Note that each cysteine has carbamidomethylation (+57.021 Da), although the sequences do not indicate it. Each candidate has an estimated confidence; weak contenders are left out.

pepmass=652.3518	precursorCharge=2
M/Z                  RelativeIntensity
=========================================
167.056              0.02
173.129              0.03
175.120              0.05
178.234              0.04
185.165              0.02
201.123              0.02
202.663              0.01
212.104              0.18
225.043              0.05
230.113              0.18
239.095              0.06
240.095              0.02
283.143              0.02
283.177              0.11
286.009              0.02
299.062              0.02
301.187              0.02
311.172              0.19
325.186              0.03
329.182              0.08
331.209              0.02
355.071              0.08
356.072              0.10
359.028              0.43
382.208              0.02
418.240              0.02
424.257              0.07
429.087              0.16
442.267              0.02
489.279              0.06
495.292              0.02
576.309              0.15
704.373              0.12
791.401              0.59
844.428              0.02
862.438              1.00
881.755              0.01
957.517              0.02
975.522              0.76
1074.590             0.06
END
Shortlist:
1. GATVLASQSASGVR 99%
Mods: none | Theoretical neutral mass: 1302.6892 Da | Precursor mass error: -0.1 ppm | Intensity explained: 75% | Bond coverage: 10 of 13
Peak labels: internal-TV-28 = 173.13; y1 = 175.12; internal-TV = 201.12; b3-18 = 212.10; b3 = 230.11; a4 = 301.19; b4-18 = 311.17; b4 = 329.18; y3 = 331.21; y4 = 418.24; b5-18 = 424.26; b5 = 442.27; y5 = 489.28; b6-18 = 495.29; y6 = 576.31; y7 = 704.37; y8 = 791.40; y9-18 = 844.43; y9 = 862.44; y10-18 = 957.52; y10 = 975.52; y11 = 1074.59

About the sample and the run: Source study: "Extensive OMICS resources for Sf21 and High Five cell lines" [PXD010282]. Organisms in this study: Spodoptera frugiperda and Trichoplusia ni. Sample details: strain: High Five; material: cells; extract: tryptic peptides, high pH reversed-phase prefractionated; method: MaxQuant Andromeda peak list, HCD FTMS. For digestion, trypsin was used. Multiply charged fragments may be listed at their singly charged m/z, since the data were charge-deconvoluted.